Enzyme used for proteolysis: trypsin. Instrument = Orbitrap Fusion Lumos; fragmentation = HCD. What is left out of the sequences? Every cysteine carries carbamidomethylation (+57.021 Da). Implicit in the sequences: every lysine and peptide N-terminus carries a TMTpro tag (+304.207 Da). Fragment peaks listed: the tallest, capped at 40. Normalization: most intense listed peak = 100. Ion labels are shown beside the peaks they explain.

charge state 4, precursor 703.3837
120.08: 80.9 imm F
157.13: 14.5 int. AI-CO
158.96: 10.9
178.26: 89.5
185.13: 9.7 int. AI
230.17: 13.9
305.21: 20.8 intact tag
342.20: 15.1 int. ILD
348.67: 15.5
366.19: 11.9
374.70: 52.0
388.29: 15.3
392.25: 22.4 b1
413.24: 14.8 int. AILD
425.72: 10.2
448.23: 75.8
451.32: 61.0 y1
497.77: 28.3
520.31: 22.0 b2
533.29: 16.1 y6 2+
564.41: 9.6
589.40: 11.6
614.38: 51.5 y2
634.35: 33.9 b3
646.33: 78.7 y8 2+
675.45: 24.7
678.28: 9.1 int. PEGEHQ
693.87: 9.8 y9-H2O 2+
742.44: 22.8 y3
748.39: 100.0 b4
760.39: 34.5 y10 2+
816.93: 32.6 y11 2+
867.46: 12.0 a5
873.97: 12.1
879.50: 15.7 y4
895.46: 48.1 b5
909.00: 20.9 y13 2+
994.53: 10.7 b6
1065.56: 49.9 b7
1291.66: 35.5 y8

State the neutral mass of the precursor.
2809.506 Da. Working: subtract the proton mass 1.00728 from the m/z, then multiply by 4.

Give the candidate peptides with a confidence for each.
{"SQNNFVAILDLPEGEHQYK": "99%"}

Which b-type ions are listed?
b1, b2, b3, b4, b5, b6 and b7.

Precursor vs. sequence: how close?
The theoretical m/z is 703.3797, which gives an error of +5.7 ppm.